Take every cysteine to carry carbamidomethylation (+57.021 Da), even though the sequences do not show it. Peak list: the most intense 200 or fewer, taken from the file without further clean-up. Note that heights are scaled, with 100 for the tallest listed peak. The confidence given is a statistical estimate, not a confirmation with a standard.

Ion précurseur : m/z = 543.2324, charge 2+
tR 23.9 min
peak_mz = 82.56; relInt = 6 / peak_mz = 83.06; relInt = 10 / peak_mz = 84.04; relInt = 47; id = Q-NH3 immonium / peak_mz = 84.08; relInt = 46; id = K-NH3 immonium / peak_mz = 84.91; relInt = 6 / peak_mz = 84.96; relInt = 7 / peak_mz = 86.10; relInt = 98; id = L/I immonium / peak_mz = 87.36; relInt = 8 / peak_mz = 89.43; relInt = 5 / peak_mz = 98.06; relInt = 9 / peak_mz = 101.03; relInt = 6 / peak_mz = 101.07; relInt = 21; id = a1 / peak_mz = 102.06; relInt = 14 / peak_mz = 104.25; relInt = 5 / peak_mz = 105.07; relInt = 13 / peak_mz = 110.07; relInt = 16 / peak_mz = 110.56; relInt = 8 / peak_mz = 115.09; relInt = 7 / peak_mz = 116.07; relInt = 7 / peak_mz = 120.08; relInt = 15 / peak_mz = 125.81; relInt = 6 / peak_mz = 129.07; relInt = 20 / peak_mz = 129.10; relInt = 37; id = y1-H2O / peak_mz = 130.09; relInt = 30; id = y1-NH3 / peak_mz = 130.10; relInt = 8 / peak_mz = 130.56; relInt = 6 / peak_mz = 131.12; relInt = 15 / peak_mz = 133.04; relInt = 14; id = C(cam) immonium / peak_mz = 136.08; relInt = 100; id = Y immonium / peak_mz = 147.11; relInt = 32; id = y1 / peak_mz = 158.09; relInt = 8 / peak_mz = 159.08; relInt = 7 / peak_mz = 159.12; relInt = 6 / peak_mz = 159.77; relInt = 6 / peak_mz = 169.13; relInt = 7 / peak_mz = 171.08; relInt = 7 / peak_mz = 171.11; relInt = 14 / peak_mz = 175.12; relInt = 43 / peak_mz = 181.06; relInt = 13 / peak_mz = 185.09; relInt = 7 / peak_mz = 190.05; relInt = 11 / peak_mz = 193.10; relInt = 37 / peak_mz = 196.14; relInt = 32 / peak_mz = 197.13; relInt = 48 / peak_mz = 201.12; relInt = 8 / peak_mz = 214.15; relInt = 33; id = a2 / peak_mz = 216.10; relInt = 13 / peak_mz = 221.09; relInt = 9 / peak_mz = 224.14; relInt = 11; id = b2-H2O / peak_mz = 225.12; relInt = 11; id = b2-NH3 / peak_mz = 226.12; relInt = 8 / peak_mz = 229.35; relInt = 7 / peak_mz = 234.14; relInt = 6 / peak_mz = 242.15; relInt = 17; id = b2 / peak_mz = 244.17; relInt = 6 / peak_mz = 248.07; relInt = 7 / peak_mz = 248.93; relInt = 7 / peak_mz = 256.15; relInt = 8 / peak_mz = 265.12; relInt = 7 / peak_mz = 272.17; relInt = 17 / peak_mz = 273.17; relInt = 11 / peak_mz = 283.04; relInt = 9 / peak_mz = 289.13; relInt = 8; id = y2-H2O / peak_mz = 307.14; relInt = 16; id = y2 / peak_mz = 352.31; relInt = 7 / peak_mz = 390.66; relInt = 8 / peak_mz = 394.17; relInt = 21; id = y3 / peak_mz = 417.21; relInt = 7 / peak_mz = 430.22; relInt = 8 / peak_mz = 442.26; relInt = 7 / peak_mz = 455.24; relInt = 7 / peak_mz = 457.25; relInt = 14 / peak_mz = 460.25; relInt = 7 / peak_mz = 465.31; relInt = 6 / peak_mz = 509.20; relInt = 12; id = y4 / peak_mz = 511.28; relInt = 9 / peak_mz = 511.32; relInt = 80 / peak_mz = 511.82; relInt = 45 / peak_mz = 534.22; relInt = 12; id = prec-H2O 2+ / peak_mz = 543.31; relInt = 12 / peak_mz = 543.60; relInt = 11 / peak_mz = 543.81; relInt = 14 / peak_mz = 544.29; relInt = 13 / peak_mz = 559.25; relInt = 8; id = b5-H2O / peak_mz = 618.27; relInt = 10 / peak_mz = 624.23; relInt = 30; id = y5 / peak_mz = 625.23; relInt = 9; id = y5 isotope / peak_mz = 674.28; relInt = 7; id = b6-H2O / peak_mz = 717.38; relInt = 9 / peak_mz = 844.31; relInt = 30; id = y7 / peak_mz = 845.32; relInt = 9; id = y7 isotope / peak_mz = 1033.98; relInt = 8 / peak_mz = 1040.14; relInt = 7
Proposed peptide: QIGYDDSCK
How sure: high, 99%
Mods: only the fixed ones | Formula: C44H68N12O18S | Matched intensity: 43% | Backbone bonds with an ion: 6 of 8 | Organism: Sparus aurata | Measured neutral mass: 1084.450 Da

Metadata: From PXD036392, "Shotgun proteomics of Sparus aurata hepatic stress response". Sample origin: Sparus aurata. Experimental condition: material: liver; trial: net handling; time: 45 days. Proteins were cut into peptides with trypsin. Acquisition was done on Q Exactive.